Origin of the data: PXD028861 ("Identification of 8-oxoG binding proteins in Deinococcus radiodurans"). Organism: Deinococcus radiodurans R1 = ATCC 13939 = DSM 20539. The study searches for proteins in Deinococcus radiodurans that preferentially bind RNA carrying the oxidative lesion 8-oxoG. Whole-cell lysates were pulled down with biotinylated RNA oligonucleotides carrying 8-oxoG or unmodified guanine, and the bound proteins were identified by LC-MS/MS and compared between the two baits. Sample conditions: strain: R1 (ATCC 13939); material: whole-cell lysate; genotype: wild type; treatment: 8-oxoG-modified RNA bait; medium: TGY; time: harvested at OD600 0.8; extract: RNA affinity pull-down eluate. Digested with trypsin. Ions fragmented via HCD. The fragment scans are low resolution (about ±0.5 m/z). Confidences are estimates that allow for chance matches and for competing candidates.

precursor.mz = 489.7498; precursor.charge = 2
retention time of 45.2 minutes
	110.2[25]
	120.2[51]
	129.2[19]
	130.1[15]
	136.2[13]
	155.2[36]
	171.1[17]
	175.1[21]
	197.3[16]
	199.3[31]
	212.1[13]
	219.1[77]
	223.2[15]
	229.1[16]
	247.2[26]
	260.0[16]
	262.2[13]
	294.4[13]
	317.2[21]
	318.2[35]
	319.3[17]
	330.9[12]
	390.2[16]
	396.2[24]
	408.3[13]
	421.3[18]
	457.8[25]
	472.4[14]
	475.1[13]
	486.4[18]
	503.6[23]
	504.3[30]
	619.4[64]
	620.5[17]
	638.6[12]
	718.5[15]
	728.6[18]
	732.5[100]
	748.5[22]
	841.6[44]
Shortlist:
1. M(ox)VLDEISR (0.99)
Mods: oxidation on M1
Chemical formula: C40H71N11O15S
From protein: Long-chain fatty acid--CoA ligase (DR_1692, Q9RTR4)
Species: Deinococcus radiodurans
Order not fixed by the main ion series: M1-V2, E5-I6
Interpreted peaks: 120.2 is a1 | 175.1 is y1 | 219.1 is a2 | 229.1 is b2-18 | 247.2 is b2 | 262.2 is y2 | 504.3 is y4 | 619.4 is y5 | 620.5 is y5+i | 732.5 is y6